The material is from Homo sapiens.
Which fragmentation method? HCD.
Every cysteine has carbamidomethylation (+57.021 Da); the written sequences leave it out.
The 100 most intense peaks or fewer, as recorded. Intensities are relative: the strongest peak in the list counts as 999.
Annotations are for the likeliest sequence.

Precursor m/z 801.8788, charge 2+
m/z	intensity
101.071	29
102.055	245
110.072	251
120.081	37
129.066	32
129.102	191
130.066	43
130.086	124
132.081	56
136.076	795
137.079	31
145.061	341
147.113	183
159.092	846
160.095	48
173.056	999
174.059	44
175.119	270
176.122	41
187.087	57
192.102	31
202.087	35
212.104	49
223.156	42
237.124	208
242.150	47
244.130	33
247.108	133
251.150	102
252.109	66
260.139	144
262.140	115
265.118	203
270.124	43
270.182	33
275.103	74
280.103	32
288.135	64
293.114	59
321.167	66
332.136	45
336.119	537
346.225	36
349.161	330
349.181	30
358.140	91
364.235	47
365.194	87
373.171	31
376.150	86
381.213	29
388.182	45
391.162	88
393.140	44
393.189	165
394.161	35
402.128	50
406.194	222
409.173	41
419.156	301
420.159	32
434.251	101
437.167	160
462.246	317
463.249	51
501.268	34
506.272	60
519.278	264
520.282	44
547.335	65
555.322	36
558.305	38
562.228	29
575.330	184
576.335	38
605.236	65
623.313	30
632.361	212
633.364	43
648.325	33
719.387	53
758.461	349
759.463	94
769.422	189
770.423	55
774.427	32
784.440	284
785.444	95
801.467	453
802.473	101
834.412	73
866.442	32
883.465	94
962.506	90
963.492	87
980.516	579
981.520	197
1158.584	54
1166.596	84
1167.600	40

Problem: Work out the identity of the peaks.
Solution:
* 147.113 = y(1)+
* 262.140 = y(2)+
* 406.194 = y(4)+
* 519.278 = y(5)+
* 632.361 = y(6)+
* 769.422 = y(7)+
* 883.465 = y(8)+
* 980.516 = y(9)+
* 1166.596 = y(10)+
* 173.056 = b(1)+
* 336.119 = b(2)+
* 437.167 = b(3)+
* 129.102 = y(1)-H2O+
* 130.086 = y(1)-NH3+
* 244.130 = y(2)-H2O+
* 388.182 = y(4)-H2O+
* 501.268 = y(5)-H2O+
* 866.442 = y(8)-NH3+
* 962.506 = y(9)-H2O+
* 963.492 = y(9)-NH3+
* 419.156 = b(3)-H2O+
* 605.236 = b(4)-H2O+
* 145.061 = a(1)+
* 409.173 = a(3)+
* 212.104 = int. PN
* 223.156 = int. HL-CO
* 237.124 = int. YT-CO
* 247.108 = int. YT-H2O
* 251.150 = int. HL
* 252.109 = int. NH
* 260.139 = int. TW-CO
* 265.118 = int. YT
* 270.124 = int. TW-H2O
* 288.135 = int. TW
* 349.161 = int. PNH
* 364.235 = int. HLL
* 365.194 = int. NHL
* 373.171 = int. LGSD
* 462.246 = int. PNHL
* 575.330 = int. PNHLL
* 102.055 = immonium E
* 110.072 = immonium H
* 136.076 = immonium Y
* 159.092 = immonium W
* 137.079 = immonium Y isotope
* 160.095 = immonium W isotope
* 174.059 = b(1)+ isotope
* 420.159 = b(3)-H2O+ isotope
* 463.249 = int. PNHL isotope
* 520.282 = y(5)+ isotope
* 576.335 = int. PNHLL isotope
* 633.364 = y(6)+ isotope
* 770.423 = y(7)+ isotope
* 981.520 = y(9)+ isotope
* 1167.600 = y(10)+ isotope

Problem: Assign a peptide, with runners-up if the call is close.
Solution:
- [+43.0058]-EYTWPNHLLGSDK (99%)

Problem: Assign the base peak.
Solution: The peak at m/z 173.056 belongs to b(1)+, i.e. the first residue (E), charge 1+.

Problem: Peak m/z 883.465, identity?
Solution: At m/z 883.465 the ion is y(8)+, which denotes the last 8 residues (NHLLGSDK), charge 1+.